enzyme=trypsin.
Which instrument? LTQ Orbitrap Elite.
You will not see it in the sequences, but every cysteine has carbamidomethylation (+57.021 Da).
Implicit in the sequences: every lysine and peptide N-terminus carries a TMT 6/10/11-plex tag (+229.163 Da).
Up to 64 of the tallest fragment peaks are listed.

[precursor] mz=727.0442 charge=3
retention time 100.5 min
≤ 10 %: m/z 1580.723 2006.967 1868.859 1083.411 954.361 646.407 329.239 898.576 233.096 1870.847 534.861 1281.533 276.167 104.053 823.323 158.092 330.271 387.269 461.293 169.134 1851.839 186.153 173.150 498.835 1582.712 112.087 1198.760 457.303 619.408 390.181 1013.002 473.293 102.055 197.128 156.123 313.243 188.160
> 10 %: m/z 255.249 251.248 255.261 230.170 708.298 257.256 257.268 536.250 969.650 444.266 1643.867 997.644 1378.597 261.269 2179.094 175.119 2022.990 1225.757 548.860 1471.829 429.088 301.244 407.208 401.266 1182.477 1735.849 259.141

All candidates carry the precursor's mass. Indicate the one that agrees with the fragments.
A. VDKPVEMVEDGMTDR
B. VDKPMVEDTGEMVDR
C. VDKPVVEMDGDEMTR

It is C, VDKPVVEMDGDEMTR.

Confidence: 99%
Assignments:
cleaved tag: 230.170
y6: 708.298
y4: 536.250
a5: 969.650
b2: 444.266
b11: 1643.867
b5: 997.644
y12: 1378.597
y1: 175.119
b7: 1225.757
b6++: 548.860
b9: 1471.829
a1: 301.244
y3: 407.208
b3++: 401.266
y10: 1182.477
y13: 1735.849
y2-NH3: 259.141
y9: 1083.411
y8: 954.361
b1: 329.239
b4: 898.576
y2: 276.167
immonium M: 104.053
y7: 823.323
y1-NH3: 158.092
immonium R-NH3: 112.087
y3-NH3: 390.181
immonium E: 102.055